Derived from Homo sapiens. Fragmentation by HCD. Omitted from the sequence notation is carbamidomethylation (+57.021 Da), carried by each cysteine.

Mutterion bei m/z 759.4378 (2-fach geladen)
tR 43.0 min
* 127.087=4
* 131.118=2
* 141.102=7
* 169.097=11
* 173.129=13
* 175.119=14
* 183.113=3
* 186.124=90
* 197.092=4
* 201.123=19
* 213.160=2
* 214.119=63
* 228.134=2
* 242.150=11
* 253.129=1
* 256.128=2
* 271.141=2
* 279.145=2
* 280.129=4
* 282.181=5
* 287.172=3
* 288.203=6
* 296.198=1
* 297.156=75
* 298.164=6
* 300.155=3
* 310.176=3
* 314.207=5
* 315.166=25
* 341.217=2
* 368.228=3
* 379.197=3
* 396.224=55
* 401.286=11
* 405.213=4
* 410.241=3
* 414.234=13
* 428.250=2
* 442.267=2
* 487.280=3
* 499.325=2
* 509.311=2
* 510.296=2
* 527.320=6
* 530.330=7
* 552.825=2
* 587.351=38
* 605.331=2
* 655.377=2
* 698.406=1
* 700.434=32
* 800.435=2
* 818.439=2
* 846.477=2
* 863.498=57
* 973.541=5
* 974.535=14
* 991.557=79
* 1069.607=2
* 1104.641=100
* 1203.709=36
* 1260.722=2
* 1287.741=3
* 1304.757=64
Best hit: NVTVIQYIGELLR 99%
PTMs: none | Molecular formula: C69H116N18O20 | Theoretical neutral mass: 1516.8613 Da | Precursor error: -0.2 ppm | Explained intensity: 93% | Bonds covered: 11 of 12 | Organism: Homo sapiens | Observed mass: 1516.861 Da
Explained peaks: y9 = 1104.641, a2 = 186.124, y8 = 991.557, b3-H2O = 297.156, y11 = 1304.757, b2 = 214.119, y7 = 863.498, b4-H2O = 396.224, y5 = 587.351, y10 = 1203.709, y6 = 700.434, b3 = 315.166, int VT = 201.123, y1 = 175.119, y8-NH3 = 974.535, b4 = 414.234, int VT-CO = 173.129, int IQ = 242.150, y3 = 401.286, y4 = 530.330, y2 = 288.203, b5 = 527.320, y8-H2O = 973.541, int TVI = 314.207, b2-NH3 = 197.092, int IQY = 405.213, a3 = 287.172, int IGE = 300.155, int VT-H2O = 183.113, y8-H2O(2+) = 487.280, y11-NH3 = 1287.741, b5-H2O = 509.311, int TVIQ = 442.267, b7 = 818.439, int VIQ = 341.217, y7-NH3 = 846.477, b5-NH3 = 510.296, int VI = 213.160, b6 = 655.377, b7-H2O = 800.435, a5 = 499.325, y9(2+) = 552.825, int TVI-H2O = 296.198